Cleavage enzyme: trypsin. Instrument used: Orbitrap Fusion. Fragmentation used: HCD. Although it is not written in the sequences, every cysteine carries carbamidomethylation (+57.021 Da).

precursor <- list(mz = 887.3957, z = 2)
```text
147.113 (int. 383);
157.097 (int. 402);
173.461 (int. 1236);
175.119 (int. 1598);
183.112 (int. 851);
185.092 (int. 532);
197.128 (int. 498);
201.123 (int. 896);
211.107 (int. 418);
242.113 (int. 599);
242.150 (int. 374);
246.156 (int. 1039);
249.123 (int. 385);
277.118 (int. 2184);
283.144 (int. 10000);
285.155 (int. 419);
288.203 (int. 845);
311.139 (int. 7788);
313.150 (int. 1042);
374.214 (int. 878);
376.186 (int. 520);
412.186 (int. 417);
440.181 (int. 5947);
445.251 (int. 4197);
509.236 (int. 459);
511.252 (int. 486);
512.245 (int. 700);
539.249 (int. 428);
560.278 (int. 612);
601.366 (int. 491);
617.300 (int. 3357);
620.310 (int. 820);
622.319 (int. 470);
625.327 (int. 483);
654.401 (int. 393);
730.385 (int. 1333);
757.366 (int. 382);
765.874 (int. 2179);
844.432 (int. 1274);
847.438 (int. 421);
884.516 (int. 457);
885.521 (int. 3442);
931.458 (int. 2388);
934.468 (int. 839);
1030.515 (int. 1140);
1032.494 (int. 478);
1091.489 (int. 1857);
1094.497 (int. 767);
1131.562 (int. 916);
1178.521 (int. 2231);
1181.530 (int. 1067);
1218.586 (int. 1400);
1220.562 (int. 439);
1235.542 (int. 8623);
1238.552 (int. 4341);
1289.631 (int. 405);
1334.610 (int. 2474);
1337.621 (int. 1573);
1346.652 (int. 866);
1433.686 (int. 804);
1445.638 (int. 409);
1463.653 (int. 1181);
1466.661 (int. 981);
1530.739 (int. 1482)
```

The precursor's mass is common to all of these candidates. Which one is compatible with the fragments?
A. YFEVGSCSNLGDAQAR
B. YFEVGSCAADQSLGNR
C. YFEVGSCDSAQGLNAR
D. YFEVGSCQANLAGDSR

Candidate A. Looking at matched b and y ions, we get 17 for A, 10 for B, 11 for C and 10 for D.

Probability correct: 99%
Identified fragments:
internal-VG: 157.097
y1: 175.119
y2: 246.156
internal-FE-CO: 249.123
internal-FE: 277.118
a2: 283.144
internal-NLG: 285.155
b2: 311.139
y3: 374.214
internal-FEV: 376.186
a3: 412.186
b3: 440.181
y4: 445.251
a4: 511.252
b4: 539.249
y5: 560.278
y6: 617.300
y7: 730.385
y8: 844.432
y9: 931.458
y10: 1091.489
y11: 1178.521
y12: 1235.542
y13: 1334.610
y14-H2O: 1445.638
y14: 1463.653
Probable co-eluting peptide: AAVPSGASTGENEAIELR (2+, m/z 886.45): b3 242.150, y2 288.203, y5 601.366, y9 1030.515, y10 1131.562, y12 1289.631, y13 1346.652, y14 1433.686, y15 1530.739